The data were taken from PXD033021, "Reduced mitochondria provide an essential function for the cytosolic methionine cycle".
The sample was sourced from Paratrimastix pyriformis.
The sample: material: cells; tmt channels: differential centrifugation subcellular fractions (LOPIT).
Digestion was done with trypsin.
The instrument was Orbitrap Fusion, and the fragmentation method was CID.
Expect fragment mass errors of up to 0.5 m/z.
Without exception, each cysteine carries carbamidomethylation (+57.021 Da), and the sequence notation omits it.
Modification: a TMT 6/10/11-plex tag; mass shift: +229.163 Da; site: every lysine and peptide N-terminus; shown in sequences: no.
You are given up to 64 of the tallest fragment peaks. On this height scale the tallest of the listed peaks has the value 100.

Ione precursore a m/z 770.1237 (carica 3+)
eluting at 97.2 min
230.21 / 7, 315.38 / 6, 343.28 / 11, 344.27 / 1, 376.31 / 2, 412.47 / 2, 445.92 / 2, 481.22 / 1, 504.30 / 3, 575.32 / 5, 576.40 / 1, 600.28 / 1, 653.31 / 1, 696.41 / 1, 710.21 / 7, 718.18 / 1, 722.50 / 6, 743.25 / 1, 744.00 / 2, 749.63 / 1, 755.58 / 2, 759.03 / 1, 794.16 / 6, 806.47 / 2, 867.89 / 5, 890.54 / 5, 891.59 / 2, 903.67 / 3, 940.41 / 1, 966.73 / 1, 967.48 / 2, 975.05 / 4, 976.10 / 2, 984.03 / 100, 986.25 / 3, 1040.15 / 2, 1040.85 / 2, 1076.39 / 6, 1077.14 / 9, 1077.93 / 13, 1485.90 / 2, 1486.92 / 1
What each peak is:
a1	315.38
b1	343.28
y1	376.31
y2	504.30
y3	575.32
y3 M+1	576.40
b11 2+	710.21
y4	722.50
b13 2+	794.16
y6	890.54
y6 M+1	891.59
y16 2+	984.03
y12	1485.90
y12 M+1	1486.92
Interpretation: IPQVRPPVSTNPAFAQK - 99%
PTMs: only the fixed ones
Chemical formula: C100[13C]8H176N26[15N]2O27
Theoretical neutral mass: 2307.3469 Da
Error: +1.0 ppm
Intensity explained: 66%
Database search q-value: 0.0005
Source protein: dihydropyrimidine dehydrogenase (NADP(+)) (PAPYR_7651, A0ABQ8UI72)
Location: 166-182
Order taken from the database: P2-R5, P6-N11, P12-A13